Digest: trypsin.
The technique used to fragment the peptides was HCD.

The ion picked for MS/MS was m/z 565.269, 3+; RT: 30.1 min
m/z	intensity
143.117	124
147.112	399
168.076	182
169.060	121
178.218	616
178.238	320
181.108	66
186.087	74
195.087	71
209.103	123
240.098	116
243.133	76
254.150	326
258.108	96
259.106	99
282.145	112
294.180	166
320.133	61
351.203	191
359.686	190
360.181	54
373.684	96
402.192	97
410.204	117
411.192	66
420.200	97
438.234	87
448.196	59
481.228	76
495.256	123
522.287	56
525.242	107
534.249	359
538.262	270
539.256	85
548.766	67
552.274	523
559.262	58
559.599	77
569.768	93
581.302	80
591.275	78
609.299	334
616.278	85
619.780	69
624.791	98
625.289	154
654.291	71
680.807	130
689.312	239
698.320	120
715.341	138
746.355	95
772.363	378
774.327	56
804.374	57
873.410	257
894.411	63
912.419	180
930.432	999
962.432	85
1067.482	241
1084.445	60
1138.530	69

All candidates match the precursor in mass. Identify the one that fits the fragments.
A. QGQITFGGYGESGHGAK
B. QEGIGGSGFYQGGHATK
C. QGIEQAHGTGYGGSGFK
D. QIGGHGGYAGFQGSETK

Candidate C.

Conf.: 0.99
Ion assignments: 147.112 -> y1, 168.076 -> b2-18, 169.060 -> b2-17, 181.108 -> internal AH-28, 186.087 -> b2, 195.087 -> internal HG, 209.103 -> internal AH, 240.098 -> internal EQ-18, 243.133 -> internal IE, 258.108 -> internal EQ, 259.106 -> internal GGSG, 282.145 -> b3-17, 294.180 -> y2, 351.203 -> y3, 373.684 -> b7-18(2+), 402.192 -> b8-18(2+), 410.204 -> b4-18, 438.234 -> y4, 481.228 -> b10-18(2+), 495.256 -> y5, 525.242 -> y11-18(2+), 534.249 -> y11(2+), 538.262 -> b5-18, 552.274 -> y6, 559.262 -> prec-18(3+), 559.599 -> prec-17(3+), 569.768 -> y12(2+), 591.275 -> b12-18(2+), 609.299 -> b6-18, 619.780 -> b13-18(2+), 624.791 -> y13-18(2+), 625.289 -> y13-17(2+), 689.312 -> y14-18(2+), 698.320 -> y14(2+), 715.341 -> y7, 746.355 -> b7-18, 772.363 -> y8, 873.410 -> y9, 912.419 -> y10-18, 930.432 -> y10, 962.432 -> b10-17, 1067.482 -> y11, 1138.530 -> y12